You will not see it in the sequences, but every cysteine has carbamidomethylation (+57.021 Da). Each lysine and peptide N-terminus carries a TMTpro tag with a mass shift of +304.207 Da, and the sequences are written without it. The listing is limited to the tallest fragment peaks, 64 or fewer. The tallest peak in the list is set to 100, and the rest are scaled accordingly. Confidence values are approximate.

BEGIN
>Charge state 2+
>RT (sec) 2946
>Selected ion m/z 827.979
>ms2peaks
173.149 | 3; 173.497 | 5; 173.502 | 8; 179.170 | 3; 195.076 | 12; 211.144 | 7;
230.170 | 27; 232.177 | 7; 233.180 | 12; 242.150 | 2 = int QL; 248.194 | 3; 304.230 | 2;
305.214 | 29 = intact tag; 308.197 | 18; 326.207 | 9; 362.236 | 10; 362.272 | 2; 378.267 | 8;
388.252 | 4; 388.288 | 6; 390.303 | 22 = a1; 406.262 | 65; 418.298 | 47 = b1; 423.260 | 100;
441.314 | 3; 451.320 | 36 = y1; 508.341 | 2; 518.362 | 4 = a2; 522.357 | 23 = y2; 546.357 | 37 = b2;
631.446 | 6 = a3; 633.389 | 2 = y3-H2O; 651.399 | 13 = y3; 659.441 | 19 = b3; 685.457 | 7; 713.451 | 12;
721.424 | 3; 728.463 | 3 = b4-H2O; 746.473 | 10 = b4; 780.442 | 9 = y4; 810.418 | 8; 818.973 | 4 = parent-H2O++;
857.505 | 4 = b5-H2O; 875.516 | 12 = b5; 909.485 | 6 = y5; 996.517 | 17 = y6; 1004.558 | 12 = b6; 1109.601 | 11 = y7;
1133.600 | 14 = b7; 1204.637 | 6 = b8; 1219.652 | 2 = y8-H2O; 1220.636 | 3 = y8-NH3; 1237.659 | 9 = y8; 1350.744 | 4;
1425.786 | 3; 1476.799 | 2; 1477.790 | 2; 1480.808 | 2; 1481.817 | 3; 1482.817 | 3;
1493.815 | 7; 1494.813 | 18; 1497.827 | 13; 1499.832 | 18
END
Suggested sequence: LQLSEEEAK
Conf.: 99%
Next best: nothing close
Mods: only the fixed ones
Chemical formula: C60[13C]14H125N13[15N]4O24
Share of listed intensity explained: 46%
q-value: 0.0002
Source protein: Unconventional myosin-Va (Myo5a, Q9QYF3)
Residues: 971-979
Protein's organism: Rattus norvegicus
Precursor neutral mass: 1653.943 Da

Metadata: Taxon: Rattus norvegicus. Sample conditions: material: whole brain. Digestion: trypsin. Instrument = Orbitrap Fusion; fragmentation = HCD.